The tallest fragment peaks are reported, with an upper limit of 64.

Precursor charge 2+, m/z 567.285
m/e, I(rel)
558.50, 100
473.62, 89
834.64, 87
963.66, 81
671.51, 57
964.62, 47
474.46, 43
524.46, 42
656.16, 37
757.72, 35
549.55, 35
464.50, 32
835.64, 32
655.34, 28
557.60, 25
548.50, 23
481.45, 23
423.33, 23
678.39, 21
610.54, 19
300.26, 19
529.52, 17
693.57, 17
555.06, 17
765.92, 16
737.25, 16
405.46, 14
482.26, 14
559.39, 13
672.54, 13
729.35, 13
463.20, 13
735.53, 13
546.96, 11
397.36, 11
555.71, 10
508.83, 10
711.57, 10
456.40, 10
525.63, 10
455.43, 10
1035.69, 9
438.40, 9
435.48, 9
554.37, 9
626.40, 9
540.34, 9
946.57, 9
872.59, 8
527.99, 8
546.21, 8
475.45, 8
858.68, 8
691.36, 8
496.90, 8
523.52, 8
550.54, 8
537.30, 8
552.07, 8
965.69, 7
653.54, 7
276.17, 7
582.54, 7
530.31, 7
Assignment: VAEYFTFTR
Certainty: firm, 99%
Other contenders: none
Modified residues: none | Cleavages seen: 6 of 8 | Neutral mass: 1132.555 Da | Stretches of unproven order: V1-A2, T8-R9
Labelled peaks: y(2) = 276.17, y(3) = 423.33, y(4) = 524.46, y(5) = 671.51, y(6) = 834.64, y(7) = 963.66, b(3) = 300.26, b(5) = 610.54, b(6) = 711.57, b(7) = 858.68, y(5)-18 = 653.54, y(7)-17 = 946.57, b(6)-18 = 693.57, a(5) = 582.54, p-18(2+) = 558.50, y(4)+i = 525.63, y(5)+i = 672.54, y(6)+i = 835.64, y(7)+i = 964.62

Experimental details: This sample is of Selaginella moellendorffii origin. Conditions of this sample: run type: fraction series; material: green tissue; extract: native protein extract, size exclusion chromatography; fraction: SEC fraction 03. Proteolytic enzyme: trypsin. Spectra from Orbitrap Fusion Lumos. Fragment m/z values are accurate only to about 0.5.